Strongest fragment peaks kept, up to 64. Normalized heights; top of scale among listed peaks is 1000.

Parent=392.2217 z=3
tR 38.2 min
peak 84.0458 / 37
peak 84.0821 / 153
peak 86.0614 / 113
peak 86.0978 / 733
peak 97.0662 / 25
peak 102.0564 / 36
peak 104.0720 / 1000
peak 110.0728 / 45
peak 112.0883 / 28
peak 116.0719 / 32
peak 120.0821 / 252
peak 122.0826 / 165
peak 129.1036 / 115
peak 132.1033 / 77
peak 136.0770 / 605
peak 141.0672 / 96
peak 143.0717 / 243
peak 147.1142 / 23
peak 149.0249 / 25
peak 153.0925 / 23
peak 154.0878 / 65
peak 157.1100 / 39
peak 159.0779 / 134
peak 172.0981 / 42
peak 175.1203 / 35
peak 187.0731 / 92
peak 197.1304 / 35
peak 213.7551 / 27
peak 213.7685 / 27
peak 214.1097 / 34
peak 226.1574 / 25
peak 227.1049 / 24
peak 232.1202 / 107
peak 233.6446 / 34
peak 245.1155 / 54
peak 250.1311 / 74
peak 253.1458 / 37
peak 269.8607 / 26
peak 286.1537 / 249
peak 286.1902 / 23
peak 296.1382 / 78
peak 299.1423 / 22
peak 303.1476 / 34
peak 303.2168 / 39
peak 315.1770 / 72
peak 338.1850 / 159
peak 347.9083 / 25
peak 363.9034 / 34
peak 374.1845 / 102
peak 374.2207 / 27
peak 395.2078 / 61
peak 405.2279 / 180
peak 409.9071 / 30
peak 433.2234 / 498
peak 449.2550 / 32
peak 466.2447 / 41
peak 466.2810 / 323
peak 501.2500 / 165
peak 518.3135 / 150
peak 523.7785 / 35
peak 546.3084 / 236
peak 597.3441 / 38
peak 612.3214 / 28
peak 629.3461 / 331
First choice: REFLYYRK (confidence 0.99)
Molecular formula: C56H83N15O13
Bonds covered: 6 of 7
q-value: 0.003
Protein: SURP and G-patch domain-containing protein 1 (SUGP1, Q8IWZ8)
Precursor neutral mass: 1173.643 Da
Order not fixed by the main ion series: R1-E2
Explained peaks: 86.0978 L/I immonium, 136.0770 Y immonium, 433.2234 b3, 629.3461 y4, 466.2810 y3, 120.0821 F immonium, 286.1537 b2, 546.3084 b4, 405.2279 a3, 84.0821 K-17 immonium, 518.3135 a4, 129.1036 y1-18, 315.1770 y4(2+), 303.2168 y2, 84.0458 E-18 immonium, 102.0564 E immonium, 233.6446 y3(2+), 449.2550 y3-17, 612.3214 y4-17, 112.0883 R-17 immonium, 286.1902 y2-17, 147.1142 y1

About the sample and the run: The sample material stems from Homo sapiens. Proteolytic digestion was not part of the sample preparation. The mass spectrometer used was Q Exactive HF, with HCD as the fragmentation method.